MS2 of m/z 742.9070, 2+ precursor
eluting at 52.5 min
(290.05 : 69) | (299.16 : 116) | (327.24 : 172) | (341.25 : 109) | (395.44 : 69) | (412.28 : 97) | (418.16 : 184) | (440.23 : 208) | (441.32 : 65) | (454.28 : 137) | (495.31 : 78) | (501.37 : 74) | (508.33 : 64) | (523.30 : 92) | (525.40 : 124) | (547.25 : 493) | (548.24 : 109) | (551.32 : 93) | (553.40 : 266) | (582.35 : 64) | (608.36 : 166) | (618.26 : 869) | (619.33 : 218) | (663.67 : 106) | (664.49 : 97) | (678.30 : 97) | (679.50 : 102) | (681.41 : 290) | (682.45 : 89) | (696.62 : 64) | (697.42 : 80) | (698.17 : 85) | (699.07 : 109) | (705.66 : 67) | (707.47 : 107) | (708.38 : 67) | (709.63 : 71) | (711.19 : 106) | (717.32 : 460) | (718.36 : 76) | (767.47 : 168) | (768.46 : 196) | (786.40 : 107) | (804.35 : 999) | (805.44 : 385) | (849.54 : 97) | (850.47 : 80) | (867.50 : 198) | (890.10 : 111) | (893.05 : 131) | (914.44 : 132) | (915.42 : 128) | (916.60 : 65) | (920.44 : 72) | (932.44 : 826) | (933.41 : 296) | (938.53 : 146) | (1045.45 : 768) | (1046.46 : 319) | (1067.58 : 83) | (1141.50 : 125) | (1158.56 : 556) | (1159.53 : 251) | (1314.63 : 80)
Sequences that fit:
  AVGVILQSVAEQS(+27.99)R: probable
Theoretical neutral mass: 1483.7995 Da | Error: -0.0 ppm | Intensity explained: 77% | Bond coverage: 11 of 13 | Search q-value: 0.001 | Observed mass: 1483.799 Da
Assignments: [(290.05, "y2"), (299.16, "a4"), (327.24, "b4"), (412.28, "a5"), (418.16, "y3"), (440.23, "b5"), (441.32, "b5 M+1"), (523.30, "y9^2+"), (525.40, "a6"), (547.25, "y4"), (548.24, "y4 M+1"), (553.40, "b6"), (618.26, "y5"), (619.33, "y5 M+1"), (681.41, "b7"), (682.45, "b7 M+1"), (707.47, "y13^2+"), (717.32, "y6"), (718.36, "y6 M+1"), (768.46, "b8"), (804.35, "y7"), (805.44, "y7 M+1"), (849.54, "b9-H2O"), (867.50, "b9"), (914.44, "y8-H2O"), (920.44, "b10-H2O"), (932.44, "y8"), (933.41, "y8 M+1"), (938.53, "b10"), (1045.45, "y9"), (1046.46, "y9 M+1"), (1067.58, "b11"), (1158.56, "y10"), (1159.53, "y10 M+1"), (1314.63, "y12")]

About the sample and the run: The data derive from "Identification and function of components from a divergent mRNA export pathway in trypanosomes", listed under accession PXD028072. Origin (species): Trypanosoma cruzi Dm28c. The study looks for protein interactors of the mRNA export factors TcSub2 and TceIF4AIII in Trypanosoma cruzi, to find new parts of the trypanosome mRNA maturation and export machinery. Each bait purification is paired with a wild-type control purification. Conditions of this sample: strain: Dm28c; treatment: pull-down bait TcSub2. Digest: trypsin. Tandem mass spectra were obtained on LTQ Orbitrap XL ETD. Fragment tolerance: 0.5 m/z.